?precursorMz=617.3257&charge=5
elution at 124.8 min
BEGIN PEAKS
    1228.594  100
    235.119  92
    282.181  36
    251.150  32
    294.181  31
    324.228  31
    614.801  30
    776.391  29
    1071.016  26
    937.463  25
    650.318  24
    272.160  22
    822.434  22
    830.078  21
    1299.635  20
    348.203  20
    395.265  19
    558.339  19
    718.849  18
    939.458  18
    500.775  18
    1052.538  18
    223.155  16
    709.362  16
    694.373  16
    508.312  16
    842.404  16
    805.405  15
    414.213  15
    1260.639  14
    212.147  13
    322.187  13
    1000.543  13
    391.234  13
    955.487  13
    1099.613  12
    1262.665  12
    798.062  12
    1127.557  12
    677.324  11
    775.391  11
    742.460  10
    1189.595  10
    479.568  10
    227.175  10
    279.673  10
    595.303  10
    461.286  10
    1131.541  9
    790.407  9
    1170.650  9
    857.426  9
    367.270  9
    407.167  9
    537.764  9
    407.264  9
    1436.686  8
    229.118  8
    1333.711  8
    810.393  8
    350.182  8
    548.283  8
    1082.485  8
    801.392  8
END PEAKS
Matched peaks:
y2	294.181
y3	407.264
y4	508.312
y6	694.373
y7	822.434
y8	937.463
y9 2+	537.764
y10	1131.541
y11	1228.594
y11 2+	614.801
y12	1299.635
y12 2+	650.318
y13	1436.686
y13 2+	718.849
y13 3+	479.568
y14 2+	775.391
y19 2+	1071.016
y20 2+	1127.557
y22 3+	830.078
b3	272.160
y7-NH3	805.405
internal-HL-CO	223.155
internal-IL	227.175
internal-EV	229.118
internal-PH	235.119
internal-HL	251.150
internal-IAP	282.181
internal-HLA	322.187
internal-PIL	324.228
internal-LPH	348.203
internal-IAPI	395.265
internal-PGHD	407.167
internal-YLH	414.213
internal-ILPH	461.286
internal-PHLAE	548.283
internal-PILPH	558.339
internal-PHLAEE	677.324
ID: SIAPILPHLAEEVYLHAPGHDQGETLFK
Confidence in the match: confident, 99%
Precursor error: -0.1 ppm
Backbone bonds with an ion: 16 of 27
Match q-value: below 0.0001
Source protein: Isoleucine--tRNA ligase, mitochondrial (iars2, A0A8C4GS66)
Location: 859-886
Precursor neutral mass: 3081.592 Da
Order taken from the database: S1-A3, P4-L6, P7-H8, A10-Y14, G23-E24, F27-K28

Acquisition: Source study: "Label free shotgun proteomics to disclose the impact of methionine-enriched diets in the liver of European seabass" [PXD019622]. The sample was obtained from Dicentrarchus labrax. The sample: material: liver; time: 85 days of feeding. Proteins were proteolysed with trypsin. Run on Q Exactive.